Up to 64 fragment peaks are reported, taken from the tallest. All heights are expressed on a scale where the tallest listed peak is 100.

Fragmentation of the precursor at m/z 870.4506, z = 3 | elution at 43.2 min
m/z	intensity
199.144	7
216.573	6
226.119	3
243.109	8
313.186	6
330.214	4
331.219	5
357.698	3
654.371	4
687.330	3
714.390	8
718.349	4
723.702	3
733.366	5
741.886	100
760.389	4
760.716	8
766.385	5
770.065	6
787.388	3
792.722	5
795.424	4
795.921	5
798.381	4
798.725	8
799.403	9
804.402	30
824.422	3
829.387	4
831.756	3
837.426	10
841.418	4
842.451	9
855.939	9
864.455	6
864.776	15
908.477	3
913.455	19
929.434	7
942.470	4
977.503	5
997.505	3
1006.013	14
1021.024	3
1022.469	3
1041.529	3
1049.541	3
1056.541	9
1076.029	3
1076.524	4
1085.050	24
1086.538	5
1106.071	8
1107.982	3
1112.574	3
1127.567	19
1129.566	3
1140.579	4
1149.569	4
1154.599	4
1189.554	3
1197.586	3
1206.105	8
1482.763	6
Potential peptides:
* VVNQGTGKDLDPNNVVIEQEERR, 0.99
Formula: C108H181N35O40
Mass error: +3.6 ppm
Backbone bonds with an ion: 12 of 22
Source protein: Zinc finger CCHC domain-containing protein 17 (Zcchc17, Q9ESX4)
Organism: Mus musculus
Measured neutral mass: 2608.330 Da
Annotation:
199.144  b2
243.109  internal-NQ
313.186  b3
331.219  y2
718.349  b14-NH3 2+
733.366  y12-NH3 2+
741.886  y12 2+
766.385  y20 3+
799.403  y13 2+
804.402  y21 3+
829.387  y6-NH3
837.426  y22 3+
855.939  y14 2+
864.776  precursor-NH3 3+
913.455  y15 2+
942.470  y7-NH3
977.503  y16 2+
997.505  y17-NH3 2+
1006.013  y17 2+
1041.529  y8-NH3
1056.541  y18 2+
1076.029  y19-H2O 2+
1076.524  y19-NH3 2+
1085.050  y19 2+
1127.567  b11
1197.586  y21-NH3 2+
1206.105  y21 2+
1482.763  y12

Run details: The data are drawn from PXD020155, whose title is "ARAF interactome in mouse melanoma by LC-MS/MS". The sample was sourced from Mus musculus. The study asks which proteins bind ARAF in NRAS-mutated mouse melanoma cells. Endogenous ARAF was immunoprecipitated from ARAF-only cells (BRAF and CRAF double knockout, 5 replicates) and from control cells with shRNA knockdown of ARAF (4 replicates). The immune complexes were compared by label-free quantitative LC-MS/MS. Proteins were cut into peptides with trypsin. Measured on Q Exactive HF-X (HCD).